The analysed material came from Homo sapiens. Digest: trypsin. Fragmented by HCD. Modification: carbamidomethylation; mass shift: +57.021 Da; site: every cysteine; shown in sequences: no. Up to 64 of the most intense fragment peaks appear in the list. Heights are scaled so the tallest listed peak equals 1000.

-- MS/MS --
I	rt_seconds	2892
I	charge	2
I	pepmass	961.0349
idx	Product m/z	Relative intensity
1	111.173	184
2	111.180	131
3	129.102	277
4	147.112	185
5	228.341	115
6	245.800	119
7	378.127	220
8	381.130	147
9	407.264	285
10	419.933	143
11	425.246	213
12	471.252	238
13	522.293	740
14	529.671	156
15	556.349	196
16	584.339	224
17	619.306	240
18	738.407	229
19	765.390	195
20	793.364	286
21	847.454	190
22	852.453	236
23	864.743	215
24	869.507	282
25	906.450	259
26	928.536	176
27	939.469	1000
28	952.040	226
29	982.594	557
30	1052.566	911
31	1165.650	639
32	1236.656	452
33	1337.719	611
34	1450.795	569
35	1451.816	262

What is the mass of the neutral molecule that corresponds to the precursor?
1920.055 Da, from (m/z − 1.00728) × 2.

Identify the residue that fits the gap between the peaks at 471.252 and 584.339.
Difference 113.087, in line with leucine or isoleucine (L/I) (residue mass 113.084).

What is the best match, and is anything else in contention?
KVQDLTALLSSKDDFIK
Confidence in the match: confident

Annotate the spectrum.
y1-H2O+	129.102
y1+	147.112
int. DDF	378.127
y3+	407.264
b4+	471.252
y4+	522.293
b5+	584.339
y5-H2O+	619.306
b7-H2O+	738.407
y15++	847.454
y7+	852.453
b8+	869.507
y8+	939.469
prec-H2O++	952.040
b9+	982.594
y9+	1052.566
y10+	1165.650
y12+	1337.719
y13+	1450.795

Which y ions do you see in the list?
y1, y3, y4, y7, y8, y9, y10, y12, y13 and y15.

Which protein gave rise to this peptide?
Caspase recruitment domain-containing protein 9 (CARD9, Q9H257), residues 129 to 145.